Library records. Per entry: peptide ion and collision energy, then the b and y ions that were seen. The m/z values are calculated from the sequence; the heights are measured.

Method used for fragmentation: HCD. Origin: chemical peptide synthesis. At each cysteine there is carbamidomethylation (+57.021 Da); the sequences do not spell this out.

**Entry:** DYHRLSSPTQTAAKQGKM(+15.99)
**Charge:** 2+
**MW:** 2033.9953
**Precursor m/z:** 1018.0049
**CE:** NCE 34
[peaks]
#1 {166.053, 9} <y1>
#2 {294.148, 13} <y2>
#3 {351.170, 30} <y3>
#4 {416.156, 9} <b3>
#5 {479.228, 22} <y4>
#6 {572.258, 17} <b4>
#7 {593.286, 9} <b10²⁺>
#8 {607.323, 22} <y5>
#9 {643.810, 13} <b11²⁺>
#10 {678.360, 17} <y6>
#11 {679.328, 13} <b12²⁺>
#12 {714.847, 17} <b13²⁺>
#13 {749.397, 4} <y7>
#14 {772.374, 22} <b6>
#15 {778.894, 13} <b14²⁺>
#16 {842.924, 61} <b15²⁺>
#17 {850.445, 9} <y8>
#18 {859.406, 26} <b7>
#19 {871.434, 22} <b16²⁺>
#20 {878.960, 13} <y16²⁺>
#21 {935.482, 100} <b17²⁺>
#22 {960.491, 35} <y17²⁺>
#23 {1057.506, 9} <b9>
#24 {1176.604, 13} <y11>
#25 {1185.565, 13} <b10>
#26 {1286.612, 13} <b11>
#27 {1357.650, 9} <b12>
#28 {1428.687, 13} <b13>
#29 {1556.782, 4} <b14>

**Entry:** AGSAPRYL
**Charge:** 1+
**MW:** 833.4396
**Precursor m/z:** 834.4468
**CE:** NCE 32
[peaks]
#1 {216.098, 19} <b3>
#2 {287.135, 19} <b4>
#3 {295.165, 8} <y2>
#4 {540.289, 100} <b6>
#5 {548.319, 81} <y4>
#6 {619.356, 19} <y5>
#7 {703.352, 31} <b7>
#8 {706.388, 8} <y6>
#9 {763.410, 6} <y7>

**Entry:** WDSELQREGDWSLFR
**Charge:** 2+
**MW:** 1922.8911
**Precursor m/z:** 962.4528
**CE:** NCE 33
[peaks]
#1 {175.119, 19} <y1>
#2 {302.114, 3} <b2>
#3 {322.187, 3} <y2>
#4 {389.146, 1} <b3>
#5 {435.271, 3} <y3>
#6 {518.188, 1} <b4>
#7 {522.303, 4} <y4>
#8 {583.291, 2} <y9²⁺>
#9 {647.320, 1} <y10²⁺>
#10 {703.862, 13} <y11²⁺>
#11 {708.383, 60} <y5>
#12 {811.900, 100} <y13²⁺>
#13 {880.431, 8} <y7>
#14 {915.432, 13} <b7>
#15 {1009.474, 8} <y8>
#16 {1044.474, 1} <b8>
#17 {1101.496, 1} <b9>
#18 {1216.523, 37} <b10>
#19 {1489.634, 1} <b12>